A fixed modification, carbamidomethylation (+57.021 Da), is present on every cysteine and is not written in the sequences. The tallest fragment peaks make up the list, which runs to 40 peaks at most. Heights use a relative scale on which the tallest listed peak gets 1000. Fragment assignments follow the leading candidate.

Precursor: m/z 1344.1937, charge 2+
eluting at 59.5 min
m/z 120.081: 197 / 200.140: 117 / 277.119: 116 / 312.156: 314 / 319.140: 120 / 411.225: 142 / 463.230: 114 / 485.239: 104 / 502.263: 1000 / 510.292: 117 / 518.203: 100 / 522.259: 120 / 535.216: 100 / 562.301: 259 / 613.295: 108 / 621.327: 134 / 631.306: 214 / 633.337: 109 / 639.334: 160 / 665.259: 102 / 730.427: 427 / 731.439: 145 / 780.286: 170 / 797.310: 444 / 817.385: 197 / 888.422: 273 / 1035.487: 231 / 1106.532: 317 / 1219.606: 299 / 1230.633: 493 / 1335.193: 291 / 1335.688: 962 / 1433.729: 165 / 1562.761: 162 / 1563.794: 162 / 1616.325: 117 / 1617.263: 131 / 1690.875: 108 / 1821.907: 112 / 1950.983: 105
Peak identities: 502.263: y5 | 631.306: y6 +E | 817.385: y7 +W | 888.422: y8 +A | 1035.487: y9 +F | 1106.532: y10 +A | 1219.606: y11 +I | 1433.729: y13 +TI | 1562.761: y14 +E | 1690.875: y15 +K | 1821.907: y16 +M | 1950.983: y17 +E | 1230.633: y22²⁺ | 485.239: y5-NH3 | 613.295: y6-H2O | 522.259: b5-NH3 | 621.327: b6-NH3 | 200.140: a2 | 1335.193: parent-H2O²⁺ | 1335.688: parent-NH3²⁺ | 312.156: int(PVD) | 411.225: int(VPVD) | 510.292: int(PVDVV) | 639.334: int(PVDVVE) | 120.081: imm(F)
Rank 1: QVPVDVVEMKETIIAFAWEPNGSK (99%)
PTMs: none; Elemental formula: C122H191N29O37S; Precursor mass error: +1.9 ppm; Bond coverage: 13 of 23; Taxon: Homo sapiens; Order not shown by the fragments: Q1-V2, P3-V7, T12-I13, P20-K24

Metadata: Species: Homo sapiens. Digestion enzyme: trypsin. Precursors were fragmented using HCD.